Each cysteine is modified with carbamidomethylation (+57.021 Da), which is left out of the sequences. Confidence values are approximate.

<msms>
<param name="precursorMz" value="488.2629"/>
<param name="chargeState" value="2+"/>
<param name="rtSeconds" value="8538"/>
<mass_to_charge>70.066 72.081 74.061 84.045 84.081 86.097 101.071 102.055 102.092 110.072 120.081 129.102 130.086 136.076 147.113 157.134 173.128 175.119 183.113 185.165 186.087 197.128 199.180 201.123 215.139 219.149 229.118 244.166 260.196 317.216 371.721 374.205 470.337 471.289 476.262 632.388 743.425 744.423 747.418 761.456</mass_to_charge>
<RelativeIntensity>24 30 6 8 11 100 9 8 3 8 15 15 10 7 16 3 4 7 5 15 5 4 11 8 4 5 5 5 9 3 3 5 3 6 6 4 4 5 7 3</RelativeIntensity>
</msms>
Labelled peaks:
| m/z | ion |
|---|---|
| 70.066 | P immonium |
| 72.081 | V immonium |
| 84.045 | E-H2O immonium |
| 84.081 | K-NH3 immonium |
| 86.097 | L/I immonium |
| 102.055 | E immonium |
| 120.081 | F immonium |
| 129.102 | y1-H2O+ |
| 130.086 | y1-NH3+ |
| 147.113 | y1+ |
| 201.123 | a2+ |
| 229.118 | b2+ |
| 374.205 | y7++ |
| 747.418 | y7+ |
Leading candidate: LDPAGVFEK
Match confidence: likely, 80%

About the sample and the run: The material is from Danio rerio. Sample conditions: material: whole brain homogenate. Enzymatic digestion was performed using trypsin. Instrument | Q Exactive.